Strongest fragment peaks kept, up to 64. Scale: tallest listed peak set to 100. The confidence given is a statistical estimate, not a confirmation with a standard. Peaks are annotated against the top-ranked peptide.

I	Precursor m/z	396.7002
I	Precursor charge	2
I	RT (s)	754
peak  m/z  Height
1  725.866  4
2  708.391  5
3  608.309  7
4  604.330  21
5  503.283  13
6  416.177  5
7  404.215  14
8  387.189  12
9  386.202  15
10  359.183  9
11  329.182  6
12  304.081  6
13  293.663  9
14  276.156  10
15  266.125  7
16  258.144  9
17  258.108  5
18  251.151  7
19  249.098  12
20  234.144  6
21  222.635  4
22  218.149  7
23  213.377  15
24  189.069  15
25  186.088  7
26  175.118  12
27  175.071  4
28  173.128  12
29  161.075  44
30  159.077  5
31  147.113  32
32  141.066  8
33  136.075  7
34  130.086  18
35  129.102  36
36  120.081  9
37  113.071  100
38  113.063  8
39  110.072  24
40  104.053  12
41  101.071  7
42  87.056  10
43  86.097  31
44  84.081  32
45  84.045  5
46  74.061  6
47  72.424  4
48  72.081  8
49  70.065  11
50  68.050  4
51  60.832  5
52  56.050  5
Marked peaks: imm V (72.081), imm T (74.061), imm E-18 (84.045), imm K-17 (84.081), imm Q (101.071), imm M (104.053), y1-18 (129.102), y1-17 (130.086), y1 (147.113), a2 (161.075), b2 (189.069), y2-18 (258.144), y2 (276.156), y5-18(2+) (293.663), int. TVQ (329.182), y6-18(2+) (359.183), y3-18 (386.202), y3-17 (387.189), y3 (404.215), y4 (503.283), y5 (604.330)
Peptide call: GMTVQEK (almost certain)
Mods: none; Elemental formula: C32H57N9O12S; Theoretical neutral mass: 791.3847 Da; Error: +1.4 ppm; Bond coverage: 5 of 6; Order not shown by the fragments: G1-M2

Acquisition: Source organism: Maribacter sp. MAR_2009_72. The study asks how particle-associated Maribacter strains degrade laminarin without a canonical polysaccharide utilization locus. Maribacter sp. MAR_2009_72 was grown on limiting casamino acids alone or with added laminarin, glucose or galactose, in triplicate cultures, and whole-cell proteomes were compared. Sample details: strain: MAR_2009_72 (DSM 29384); material: cells; medium: HaHa_100V with 0.3 g/L casamino acids; treatment: galactose; dose: 2 g/L; time: harvest at OD600 0.25. Protease: trypsin. Instrument and fragmentation method: Q Exactive HF, HCD.